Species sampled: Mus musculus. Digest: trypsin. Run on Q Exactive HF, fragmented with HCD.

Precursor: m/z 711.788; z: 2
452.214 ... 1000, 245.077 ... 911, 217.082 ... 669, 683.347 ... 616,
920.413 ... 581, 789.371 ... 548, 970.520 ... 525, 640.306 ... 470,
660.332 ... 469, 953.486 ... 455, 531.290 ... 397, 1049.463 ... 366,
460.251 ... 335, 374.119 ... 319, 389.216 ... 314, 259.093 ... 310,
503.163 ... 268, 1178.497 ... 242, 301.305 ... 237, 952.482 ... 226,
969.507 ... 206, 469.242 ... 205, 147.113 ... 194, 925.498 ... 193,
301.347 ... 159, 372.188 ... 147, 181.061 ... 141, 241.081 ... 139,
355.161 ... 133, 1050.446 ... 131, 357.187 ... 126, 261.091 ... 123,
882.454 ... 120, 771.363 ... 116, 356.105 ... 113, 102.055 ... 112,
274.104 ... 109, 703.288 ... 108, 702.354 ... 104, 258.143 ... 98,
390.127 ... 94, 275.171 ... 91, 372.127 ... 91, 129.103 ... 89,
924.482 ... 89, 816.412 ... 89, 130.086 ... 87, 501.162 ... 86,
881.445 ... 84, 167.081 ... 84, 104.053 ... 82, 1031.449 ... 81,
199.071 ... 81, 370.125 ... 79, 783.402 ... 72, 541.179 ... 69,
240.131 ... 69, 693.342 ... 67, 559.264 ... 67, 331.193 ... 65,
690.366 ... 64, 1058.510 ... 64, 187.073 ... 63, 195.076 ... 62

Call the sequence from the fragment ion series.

The neutral mass calculated from the precursor m/z 711.788 and charge 2+ is 1421.561 Da.

y ions read from the C-terminal end; the starting point is water plus a proton (19.018):
y1 147.113: +128.095 = K
y2 275.171: +128.058 = Q
y3 389.216: +114.045 = N
y4 460.251: +71.035 = A
y5 531.290: +71.039 = A
y6 660.332: +129.042 = E
y7 789.371: +129.039 = E
y8 920.413: +131.042 = M
y9 1049.463: +129.050 = E
y10 1178.497: +129.034 = E
Step from the last y ion to MH+: 244.07 = a gap (could be D + E, or M(+15.99) + P, in either order)

b ions, from the N-terminus, starting at a proton (1.007):
b2 245.077: +244.070 = a gap (could be D + E, or M(+15.99) + P, in either order)
b3 374.119: +129.042 = E
b4 503.163: +129.044 = E

Reading, N- to C-terminus: <244.070>EEMEEAANQK (unresolved stretches are given as masses).

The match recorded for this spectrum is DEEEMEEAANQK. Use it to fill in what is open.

DE accounts for the 244.070 gap (calc. 244.070).
Its calculated mass is 1421.562 Da, and the precursor gives 1421.561.

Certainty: 0.99
Fragment assignments: {"y1 +K": 147.11, "y2 +Q": 275.17, "y3 +N": 389.22, "y4 +A": 460.25, "y5 +A": 531.29, "y6 +E": 660.33, "y7 +E": 789.37, "y8 +M": 920.41, "y9 +E": 1049.46, "y10 +E": 1178.50, "b2 +DE": 245.08, "b3 +E": 374.12, "b4 +E": 503.16, "y1-18": 129.10, "y1-17": 130.09, "y2-17": 258.14, "y3-17": 372.19, "y7-18": 771.36, "y9-18": 1031.45, "b3-18": 356.11, "a2": 217.08, "internal EE-18": 241.08, "internal EE": 259.09, "internal EM": 261.09, "imm E": 102.06, "imm M": 104.05}